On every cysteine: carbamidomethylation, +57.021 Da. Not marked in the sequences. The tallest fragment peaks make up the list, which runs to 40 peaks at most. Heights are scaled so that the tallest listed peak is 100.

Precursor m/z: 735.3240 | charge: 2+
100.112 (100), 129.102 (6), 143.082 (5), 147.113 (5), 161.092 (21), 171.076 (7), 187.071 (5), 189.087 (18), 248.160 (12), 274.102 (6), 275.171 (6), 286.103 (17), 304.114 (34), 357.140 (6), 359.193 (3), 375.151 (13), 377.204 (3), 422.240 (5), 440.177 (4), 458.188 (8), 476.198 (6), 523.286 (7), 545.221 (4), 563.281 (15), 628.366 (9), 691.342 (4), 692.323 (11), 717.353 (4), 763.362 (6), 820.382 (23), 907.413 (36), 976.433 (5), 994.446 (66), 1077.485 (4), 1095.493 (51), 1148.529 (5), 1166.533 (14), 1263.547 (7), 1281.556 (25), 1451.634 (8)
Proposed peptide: TSDATSSGAEWETK
Reliability: firm
Lower-ranked matches: none
Elemental formula: C60H92N16O27
Calculated monoisotopic mass: 1468.6318 Da
Protein: Serrate RNA effector molecule isoform X1 (LOC107774571, A0A1S3YCA1)
Position in protein: 452-465
Precursor neutral mass: 1468.633 Da
Order not fixed by the main ion series: T1-S2
Peaks accounted for: {"y1-H2O": 129.102, "y1": 147.113, "a2": 161.092, "b2-H2O": 171.076, "internal DA": 187.071, "b2": 189.087, "y2": 248.160, "internal SDA": 274.102, "b3-H2O": 286.103, "b3": 304.114, "b4-H2O": 357.140, "y3-H2O": 359.193, "b4": 375.151, "y3": 377.204, "b5-H2O": 458.188, "b5": 476.198, "b6-H2O": 545.221, "y4": 563.281, "y5": 692.323, "y6": 763.362, "y7": 820.382, "y8": 907.413, "y9-H2O": 976.433, "y9": 994.446, "y10-H2O": 1077.485, "y10": 1095.493, "y11-H2O": 1148.529, "y11": 1166.533, "y12-H2O": 1263.547, "y12": 1281.556}

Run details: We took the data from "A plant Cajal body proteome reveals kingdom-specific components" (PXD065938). Taxonomy: Nicotiana benthamiana. Experimental condition: material: leaf nuclear fractions and isolated Cajal bodies; extract: fluorescence-activated sorted nuclei and particles, crosslink reversed; method: label-free, Orbitrap Exploris 480, top20 HCD; pooled peak list. Enzyme used for proteolysis: trypsin. The peak lists were processed by MaxQuant, which moves fragments of known charge to their 1+ m/z.